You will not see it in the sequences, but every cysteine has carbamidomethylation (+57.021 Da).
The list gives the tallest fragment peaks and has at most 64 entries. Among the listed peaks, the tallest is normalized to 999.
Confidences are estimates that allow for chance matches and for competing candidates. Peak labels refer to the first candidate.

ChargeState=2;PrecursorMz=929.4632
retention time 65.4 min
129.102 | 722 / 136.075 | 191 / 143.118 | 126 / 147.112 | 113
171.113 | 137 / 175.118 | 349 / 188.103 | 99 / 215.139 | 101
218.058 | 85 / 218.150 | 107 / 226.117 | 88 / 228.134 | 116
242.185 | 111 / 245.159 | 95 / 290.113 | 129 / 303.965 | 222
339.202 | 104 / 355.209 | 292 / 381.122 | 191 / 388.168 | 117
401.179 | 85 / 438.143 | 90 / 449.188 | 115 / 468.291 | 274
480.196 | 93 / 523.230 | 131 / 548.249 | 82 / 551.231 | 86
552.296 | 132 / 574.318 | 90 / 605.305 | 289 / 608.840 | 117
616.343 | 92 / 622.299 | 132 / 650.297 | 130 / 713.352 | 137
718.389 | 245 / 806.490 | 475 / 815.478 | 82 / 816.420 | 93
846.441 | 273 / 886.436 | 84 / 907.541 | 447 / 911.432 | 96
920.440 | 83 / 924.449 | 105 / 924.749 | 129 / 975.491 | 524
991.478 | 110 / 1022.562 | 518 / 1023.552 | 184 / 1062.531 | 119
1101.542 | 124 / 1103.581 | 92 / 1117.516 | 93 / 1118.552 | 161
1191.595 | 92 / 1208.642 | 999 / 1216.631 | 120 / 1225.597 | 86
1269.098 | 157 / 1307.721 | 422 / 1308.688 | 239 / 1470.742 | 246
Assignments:
  147.112 y1
  218.150 y2
  355.209 y3
  468.291 y4
  806.490 y7
  907.541 y8
  1022.562 y9
  1208.642 y10
  1307.721 y11
  171.113 b2
  228.134 b3
  388.168 b4
  551.231 b5
  650.297 b6
  129.102 y1-H2O
  143.118 a2
  622.299 a6
  339.202 internal-PQI
  381.122 internal-GCY
  401.179 internal-VWD
  136.075 imm Y
Assignment: GIGCYVWDTPQILHAK (0.90)
Mods: only the fixed ones; Elemental formula: C85H128N22O23S; Monoisotopic mass: 1856.9243 Da; Mass error: -6.7 ppm; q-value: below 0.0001; Protein: Nebulin (Neb, A0A571BF58); Residues: 5332-5347; Species: Mus musculus

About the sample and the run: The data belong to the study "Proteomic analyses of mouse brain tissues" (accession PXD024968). Derived from Mus musculus. Proteolysis: trypsin. Acquisition: HCD on Q Exactive HF.